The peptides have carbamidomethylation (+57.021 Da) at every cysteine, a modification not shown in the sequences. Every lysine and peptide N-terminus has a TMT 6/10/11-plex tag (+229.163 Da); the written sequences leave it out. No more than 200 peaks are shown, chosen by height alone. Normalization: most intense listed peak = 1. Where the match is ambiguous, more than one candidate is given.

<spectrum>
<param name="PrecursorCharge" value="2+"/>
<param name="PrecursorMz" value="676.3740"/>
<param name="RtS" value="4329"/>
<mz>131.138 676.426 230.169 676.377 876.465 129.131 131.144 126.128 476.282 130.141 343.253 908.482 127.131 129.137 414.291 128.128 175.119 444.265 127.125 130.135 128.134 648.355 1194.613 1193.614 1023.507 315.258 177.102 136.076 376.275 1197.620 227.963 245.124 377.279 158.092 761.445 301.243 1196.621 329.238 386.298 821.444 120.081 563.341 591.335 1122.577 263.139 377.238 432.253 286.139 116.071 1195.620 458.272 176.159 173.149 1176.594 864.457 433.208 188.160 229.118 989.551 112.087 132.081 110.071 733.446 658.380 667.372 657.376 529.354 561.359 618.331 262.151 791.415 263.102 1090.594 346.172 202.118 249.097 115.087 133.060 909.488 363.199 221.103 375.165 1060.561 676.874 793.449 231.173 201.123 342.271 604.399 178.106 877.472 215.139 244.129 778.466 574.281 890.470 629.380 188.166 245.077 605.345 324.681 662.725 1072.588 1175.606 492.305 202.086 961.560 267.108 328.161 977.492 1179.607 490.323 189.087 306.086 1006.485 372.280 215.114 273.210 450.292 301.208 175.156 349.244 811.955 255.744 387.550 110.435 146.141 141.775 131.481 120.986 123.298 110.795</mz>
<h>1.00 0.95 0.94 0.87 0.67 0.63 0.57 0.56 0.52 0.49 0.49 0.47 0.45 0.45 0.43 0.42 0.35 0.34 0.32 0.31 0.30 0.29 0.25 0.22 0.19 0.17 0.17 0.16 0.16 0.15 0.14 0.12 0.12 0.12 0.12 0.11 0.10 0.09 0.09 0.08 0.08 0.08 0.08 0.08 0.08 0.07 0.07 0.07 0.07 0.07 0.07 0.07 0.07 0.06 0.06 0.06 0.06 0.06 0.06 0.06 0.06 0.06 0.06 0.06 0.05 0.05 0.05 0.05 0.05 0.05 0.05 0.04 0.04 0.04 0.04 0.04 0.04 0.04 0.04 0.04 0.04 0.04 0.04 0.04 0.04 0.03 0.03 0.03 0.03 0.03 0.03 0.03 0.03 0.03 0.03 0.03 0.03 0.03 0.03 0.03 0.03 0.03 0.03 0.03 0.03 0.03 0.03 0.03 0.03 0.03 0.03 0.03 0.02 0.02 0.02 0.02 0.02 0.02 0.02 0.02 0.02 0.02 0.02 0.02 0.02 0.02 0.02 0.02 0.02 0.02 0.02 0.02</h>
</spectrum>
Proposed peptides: {"VDFGIDLTSR": "99%"}
Mods: only the fixed ones | Molecular formula: C57[13C]4H99N14[15N]O19 | Monoisotopic mass: 1350.7346 Da | Error: -0.9 ppm | Share of listed intensity explained: 66% | Bonds covered: 9 of 9 | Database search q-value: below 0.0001 | Stretches of unproven order: none
Fragment ions: 112.087 = imm R-NH3, 120.081 = imm F, 126.128 = reporter ion, 127.125 = reporter ion, 127.131 = reporter ion, 128.128 = reporter ion, 128.134 = reporter ion, 129.131 = reporter ion, 129.137 = reporter ion, 130.135 = reporter ion, 130.141 = reporter ion, 131.138 = reporter ion, 131.144 = reporter ion, 158.092 = y1-NH3, 175.119 = y1, 189.087 = internal TS, 201.123 = internal ID-CO, 215.139 = internal LT, 229.118 = internal ID, 230.169 = cleaved tag, 231.173 = cleaved tag 13C, 245.124 = y2-NH3, 262.151 = y2, 263.102 = internal DF, 286.139 = internal GID, 301.243 = a1, 329.238 = b1, 346.172 = y3-NH3, 363.199 = y3, 433.208 = internal DFGI, 444.265 = b2, 458.272 = y4-H2O, 476.282 = y4, 563.341 = a3, 574.281 = y5-NH3, 591.335 = b3, 648.355 = b4, 667.372 = p-H2O++, 676.377 = p++, 676.874 = p++ 13C, 733.446 = a5, 761.445 = b5, 876.465 = b6, 877.472 = b6 13C, 890.470 = y8-H2O, 908.482 = y8, 909.488 = y8 13C, 961.560 = a7, 989.551 = b7, 1006.485 = y9-NH3, 1023.507 = y9, 1072.588 = b8-H2O, 1090.594 = b8

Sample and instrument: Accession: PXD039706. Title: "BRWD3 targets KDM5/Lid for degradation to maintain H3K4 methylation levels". In terms of species, the sample is from Drosophila melanogaster. Sample conditions: material: embryos; time: 18-24 h after egg laying; extract: anti-HA immunoprecipitation; mixed conditions: BRWD3-HA IP and Oregon-R control IP, 3 replicates each. The digestion used trypsin. MS/MS on Orbitrap Fusion, fragmentation by HCD.